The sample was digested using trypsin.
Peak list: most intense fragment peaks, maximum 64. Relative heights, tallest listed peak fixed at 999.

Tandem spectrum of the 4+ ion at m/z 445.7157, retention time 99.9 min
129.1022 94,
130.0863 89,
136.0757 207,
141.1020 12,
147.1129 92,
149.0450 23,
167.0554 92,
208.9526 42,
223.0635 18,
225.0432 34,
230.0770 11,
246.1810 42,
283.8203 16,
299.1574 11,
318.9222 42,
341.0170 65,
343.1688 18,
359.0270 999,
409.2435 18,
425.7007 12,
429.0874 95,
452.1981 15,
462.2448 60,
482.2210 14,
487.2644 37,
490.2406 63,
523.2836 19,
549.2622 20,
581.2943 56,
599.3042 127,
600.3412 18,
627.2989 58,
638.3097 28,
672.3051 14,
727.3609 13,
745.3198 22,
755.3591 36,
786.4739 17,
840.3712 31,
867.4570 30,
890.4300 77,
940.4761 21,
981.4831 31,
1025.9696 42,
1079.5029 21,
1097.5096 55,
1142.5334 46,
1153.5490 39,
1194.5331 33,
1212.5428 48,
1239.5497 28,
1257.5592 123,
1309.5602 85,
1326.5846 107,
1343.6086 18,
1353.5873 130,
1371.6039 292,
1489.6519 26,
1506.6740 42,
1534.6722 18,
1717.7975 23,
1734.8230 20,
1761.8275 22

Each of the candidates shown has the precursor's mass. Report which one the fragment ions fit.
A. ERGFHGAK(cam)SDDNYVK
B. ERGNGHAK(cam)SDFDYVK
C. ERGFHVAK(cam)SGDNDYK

A fits best. Ion types: b and y; matched: 16 for A, 6 for B and 5 for C.

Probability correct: 90%
Peaks accounted for: b12 = 1371.60; imm Y = 136.08; b12-H2O = 1353.59; a5 = 599.30; b11 = 1257.56; y1-H2O = 129.10; y1 = 147.11; y1-NH3 = 130.09; b4 = 490.24; a4 = 462.24; b5 = 627.30; b10 = 1142.53; y2 = 246.18; a13 = 1506.67; y10 = 1153.55; b7 = 755.36; y7 = 840.37; b11-H2O = 1239.55; y5 = 638.31; y9-NH3 = 1079.50; b8 = 940.48; y4 = 523.28; a12 = 1343.61; b13 = 1534.67; y3 = 409.24; b3 = 343.17; a7 = 727.36